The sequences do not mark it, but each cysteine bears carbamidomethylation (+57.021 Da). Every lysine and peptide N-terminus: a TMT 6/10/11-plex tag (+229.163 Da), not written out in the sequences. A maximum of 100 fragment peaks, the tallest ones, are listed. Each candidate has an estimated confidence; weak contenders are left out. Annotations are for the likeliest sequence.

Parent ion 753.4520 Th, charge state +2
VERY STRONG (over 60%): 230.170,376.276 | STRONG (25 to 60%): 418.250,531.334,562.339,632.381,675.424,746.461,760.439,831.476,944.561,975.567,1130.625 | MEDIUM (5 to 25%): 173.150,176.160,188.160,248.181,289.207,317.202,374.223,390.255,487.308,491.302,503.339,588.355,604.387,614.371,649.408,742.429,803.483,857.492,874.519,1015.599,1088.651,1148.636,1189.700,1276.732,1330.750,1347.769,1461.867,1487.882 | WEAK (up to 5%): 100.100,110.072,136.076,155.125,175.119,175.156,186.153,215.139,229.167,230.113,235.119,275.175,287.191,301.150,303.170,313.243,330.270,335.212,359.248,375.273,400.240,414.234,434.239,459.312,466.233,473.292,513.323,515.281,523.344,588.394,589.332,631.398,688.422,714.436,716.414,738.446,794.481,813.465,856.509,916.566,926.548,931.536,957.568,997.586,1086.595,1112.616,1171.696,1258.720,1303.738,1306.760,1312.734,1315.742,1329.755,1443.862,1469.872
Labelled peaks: y1 +K 376.276; y2 +D 491.302; y3 +A 562.339; y4 +L 675.424; y5 +A 746.461; y6 +Q 874.519; y7 +T 975.567; y8 +L 1088.651; y9 +T 1189.700; b1 +S 317.202; b2 +T 418.250; b3 +L 531.334; b4 +T 632.381; b5 +Q 760.439; b6 +A 831.476; b7 +L 944.561; b8 +A 1015.599; b9 +D 1130.625; y1-NH3 359.248; y2-H2O 473.292; y6-H2O 856.509; y6-NH3 857.492; y9-H2O 1171.696; b2-H2O 400.240; b3-H2O 513.323; b4-H2O 614.371; b5-H2O 742.429; b6-H2O 813.465; b7-H2O 926.548; b8-H2O 997.586; b9-H2O 1112.616; a1 289.207; a2 390.255; a3 503.339; a4 604.387; a6 803.483; a7 916.566; int(TL) 215.139; int(TQ) 230.113; int(TQA) 301.150; int(LTQA) 414.234; cleaved tag 230.170
Match: STLTQALADK, secure, 99%
Mods: only the fixed ones
Mass error: +1.9 ppm
Intensity explained: 80%
Precursor neutral mass: 1504.889 Da

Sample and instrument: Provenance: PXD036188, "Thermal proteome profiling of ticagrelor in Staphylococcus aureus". The sample was prepared from Staphylococcus aureus. The digest was prepared with trypsin. These spectra were measured on Q Exactive.